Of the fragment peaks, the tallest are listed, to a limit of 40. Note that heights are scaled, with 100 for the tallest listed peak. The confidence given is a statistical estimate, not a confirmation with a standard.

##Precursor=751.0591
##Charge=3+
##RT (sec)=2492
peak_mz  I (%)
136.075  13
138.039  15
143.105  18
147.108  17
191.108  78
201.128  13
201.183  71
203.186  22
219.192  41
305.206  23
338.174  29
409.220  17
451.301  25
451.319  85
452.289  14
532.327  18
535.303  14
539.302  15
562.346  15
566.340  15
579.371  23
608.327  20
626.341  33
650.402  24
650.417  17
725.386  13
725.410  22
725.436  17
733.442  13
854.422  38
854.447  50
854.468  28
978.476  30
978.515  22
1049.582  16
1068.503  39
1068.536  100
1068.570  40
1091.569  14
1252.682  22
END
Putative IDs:
1. [iTRAQ8plex]-FSSVEVDLAAM[Oxidation]MAQK[iTRAQ8plex] (60%)
2. [iTRAQ8plex]-FSSVEVDLAAMM[Oxidation]AQK[iTRAQ8plex] (40%)
Precursor neutral mass: 2250.155 Da
Annotated peaks (first sequence): 1068.536 -> b7 | 451.319 -> y1 | 854.447 -> b5 | 626.341 -> b3 | 579.371 -> y2 | 725.410 -> b4 | 1252.682 -> b9 | 608.327 -> b3-H2O | 650.417 -> y3 | 539.302 -> b2 | 562.346 -> y2-NH3 | 452.289 -> b1

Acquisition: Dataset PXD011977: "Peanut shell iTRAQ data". This one is from Arachis hypogaea. The sample: run type: fraction series; material: shell; extract: high-pH reversed-phase peptide fraction; itraq channels: mixed treatment conditions. Proteolysis: trypsin. Instrument used: TripleTOF 5600.